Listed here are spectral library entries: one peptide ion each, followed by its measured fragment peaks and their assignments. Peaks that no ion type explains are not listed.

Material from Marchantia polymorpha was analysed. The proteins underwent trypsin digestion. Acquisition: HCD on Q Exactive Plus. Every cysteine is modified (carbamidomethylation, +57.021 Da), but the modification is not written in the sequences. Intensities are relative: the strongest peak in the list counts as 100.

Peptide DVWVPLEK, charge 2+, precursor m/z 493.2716
102.06 3 E immonium
129.10 6 y1-H2O
130.09 5 y1-NH3
147.11 8 y1
159.09 41 W immonium
183.15 5 internal PL-CO
187.11 100 a2
197.13 10 internal VP
211.14 6 internal PL
215.10 15 b2
276.15 13 y2
286.15 8 internal VW
340.19 12 internal PLE
377.71 11 y6-NH3++
386.22 1 y6++
389.24 5 y3
401.18 5 b3
439.25 3 internal VPLE
468.28 5 y4-H2O
486.29 99 y4
567.35 2 y5-H2O
585.36 19 y5
771.44 24 y6
Assignment confidence: 99%

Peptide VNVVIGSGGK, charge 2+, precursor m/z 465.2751
129.10 27 y1-H2O
130.09 8 y1-NH3
147.11 14 y1
186.12 18 a2
187.11 5 y2-NH3
197.09 16 b2-NH3
204.13 5 y2
214.12 100 b2
261.16 11 y3
296.16 4 b3-NH3
313.19 28 b3
348.19 9 y4
387.20 4 y5-H2O
405.21 43 y5
500.28 3 y6-H2O
518.29 64 y6
617.36 59 y7
698.42 7 y8-H2O
716.43 42 y8
830.47 17 y9
Assignment confidence: 99%

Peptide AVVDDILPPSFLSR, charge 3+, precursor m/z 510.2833
120.08 27 F immonium
143.12 58 a2
171.11 31 b2
175.12 32 y1
201.12 15 internal LS
330.13 32 internal VDD
344.14 14 internal DDI
353.70 26 y6++
393.22 8 y7-H2O++
402.22 100 y7++
443.21 14 internal VDDI
500.23 22 b5
522.30 10 y4
609.33 35 y5
613.31 13 b6
706.38 78 y6
786.41 9 y7-NH3
803.44 94 y7
Assignment confidence: 99%

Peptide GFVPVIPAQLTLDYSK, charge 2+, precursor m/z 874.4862
101.07 2 Q immonium
120.08 10 F immonium
129.10 4 y1-H2O
136.08 3 Y immonium
147.11 3 y1
169.10 2 internal PA
169.13 25 internal VP-CO
177.10 14 a2
197.13 85 internal VP
205.10 31 b2
213.16 2 internal VI
214.15 4 internal QL-CO
234.15 2 y2
242.15 2 internal QL
296.20 3 internal VPV
297.16 5 internal PAQ
304.16 9 b3
310.21 33 internal PVI
373.23 2 a4
397.21 3 y3
401.22 6 b4
409.28 2 internal VPVI
410.24 3 internal IPAQ
500.29 6 b5
511.29 2 internal PAQLT
512.24 3 y4
568.30 11 y10++
585.38 3 a6
606.36 3 internal PVIPAQ
613.37 6 b6
624.85 12 y11++
722.90 10 y13++
726.36 7 y6
839.45 5 y7
949.50 2 y8-H2O
950.49 2 y8-NH3
967.50 3 y8
1038.55 3 y9
1117.58 3 y10-H2O
1135.60 100 y10
1248.68 15 y11
1347.74 4 y12
1444.80 26 y13
Assignment confidence: 99%